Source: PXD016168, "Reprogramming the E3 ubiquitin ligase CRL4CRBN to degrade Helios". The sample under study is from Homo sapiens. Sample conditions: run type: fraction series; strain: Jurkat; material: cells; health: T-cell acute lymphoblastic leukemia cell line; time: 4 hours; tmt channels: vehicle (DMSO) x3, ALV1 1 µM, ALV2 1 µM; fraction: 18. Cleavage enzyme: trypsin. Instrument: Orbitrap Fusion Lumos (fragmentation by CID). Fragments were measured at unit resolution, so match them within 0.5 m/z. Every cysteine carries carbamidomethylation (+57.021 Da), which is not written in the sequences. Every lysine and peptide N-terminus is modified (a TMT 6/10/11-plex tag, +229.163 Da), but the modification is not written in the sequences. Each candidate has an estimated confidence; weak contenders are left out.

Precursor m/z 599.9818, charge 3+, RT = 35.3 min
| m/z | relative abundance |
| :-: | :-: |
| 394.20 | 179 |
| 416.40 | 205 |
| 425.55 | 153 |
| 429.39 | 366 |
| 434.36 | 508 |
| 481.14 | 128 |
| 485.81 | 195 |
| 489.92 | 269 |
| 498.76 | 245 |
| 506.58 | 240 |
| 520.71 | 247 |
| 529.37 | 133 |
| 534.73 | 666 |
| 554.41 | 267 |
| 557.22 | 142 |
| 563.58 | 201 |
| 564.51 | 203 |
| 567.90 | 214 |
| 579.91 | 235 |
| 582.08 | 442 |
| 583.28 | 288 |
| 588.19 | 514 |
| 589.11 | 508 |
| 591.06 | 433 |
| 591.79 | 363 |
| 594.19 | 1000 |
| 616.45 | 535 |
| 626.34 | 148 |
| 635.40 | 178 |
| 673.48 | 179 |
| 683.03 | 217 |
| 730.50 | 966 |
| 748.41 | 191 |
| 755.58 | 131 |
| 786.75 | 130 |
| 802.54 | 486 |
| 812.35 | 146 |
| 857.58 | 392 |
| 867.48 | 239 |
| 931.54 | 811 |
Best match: NLSEEEHNSIIQR
Conf.: near certain
PTMs: only the fixed ones
Monoisotopic mass: 1796.9220 Da
Precursor error: +0.9 ppm
Intensity explained: 61%
Bonds covered: 10 of 12
Source protein: SNF-related serine/threonine-protein kinase (SNRK, Q9NRH2)
Residues: 289-301
Observed mass: 1796.924 Da
Order not fixed by the main ion series: L2-E4
Ion assignments: y3 at 416.40 | y4 at 529.37 | y5 at 616.45 | y6 at 730.50 | y7 at 867.48 | y7^2 at 434.36 | y8^2 at 498.76 | y9^2 at 563.58 | y12^3 at 485.81 | b4 at 673.48 | b5 at 802.54 | b6 at 931.54 | b7^2 at 534.73 | b8^2 at 591.79 | b9^2 at 635.40 | b11^2 at 748.41 | b12^2 at 812.35 | b9-H2O^2 at 626.34 | b10-H2O^2 at 683.03 | a2 at 429.39 | parent-H2O^3 at 594.19